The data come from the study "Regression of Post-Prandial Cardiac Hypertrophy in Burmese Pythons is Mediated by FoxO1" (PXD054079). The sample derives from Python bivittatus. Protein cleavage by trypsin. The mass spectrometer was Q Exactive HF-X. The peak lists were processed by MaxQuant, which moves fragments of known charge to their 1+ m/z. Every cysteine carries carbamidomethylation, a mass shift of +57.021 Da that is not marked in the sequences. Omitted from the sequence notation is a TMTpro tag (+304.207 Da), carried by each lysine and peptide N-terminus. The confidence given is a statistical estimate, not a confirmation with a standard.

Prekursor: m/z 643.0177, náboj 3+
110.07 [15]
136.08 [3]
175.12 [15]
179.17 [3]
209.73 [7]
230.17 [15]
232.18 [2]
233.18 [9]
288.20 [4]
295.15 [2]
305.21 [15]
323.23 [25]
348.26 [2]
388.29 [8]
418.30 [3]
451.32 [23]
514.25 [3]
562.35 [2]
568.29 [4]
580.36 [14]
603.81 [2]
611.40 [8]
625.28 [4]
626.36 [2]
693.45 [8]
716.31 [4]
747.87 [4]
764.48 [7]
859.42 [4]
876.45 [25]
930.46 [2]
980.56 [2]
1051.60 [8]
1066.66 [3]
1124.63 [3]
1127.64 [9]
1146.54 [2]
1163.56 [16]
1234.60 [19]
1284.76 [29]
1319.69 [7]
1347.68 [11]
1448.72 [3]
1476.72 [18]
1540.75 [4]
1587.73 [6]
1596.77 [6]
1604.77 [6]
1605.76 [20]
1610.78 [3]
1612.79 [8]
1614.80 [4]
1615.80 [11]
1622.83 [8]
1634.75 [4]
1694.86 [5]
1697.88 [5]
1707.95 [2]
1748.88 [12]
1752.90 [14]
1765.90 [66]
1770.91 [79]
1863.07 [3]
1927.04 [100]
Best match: GNREDASEALEK (secure)
PTMs: only the fixed ones | Mass error: +0.5 ppm | Bonds covered: 6 of 11 | Order not fixed by the main ion series: G1-D5, S7-E8
Fragment matches: 451.32 [y1 +K], 580.36 [y2 +E], 693.45 [y3 +L], 764.48 [y4 +A], 980.56 [y6 +SE], 1051.60 [y7 +A], 876.45 [b5], 1163.56 [b8 +ASE], 1234.60 [b9 +A], 1347.68 [b10 +L], 1476.72 [b11 +E], 562.35 [y2-H2O], 859.42 [b5-NH3], 930.46 [b6-NH3], 1146.54 [b8-NH3], 1319.69 [a10], 1448.72 [a11], 1927.04 [prec], 305.21 [cleaved tag]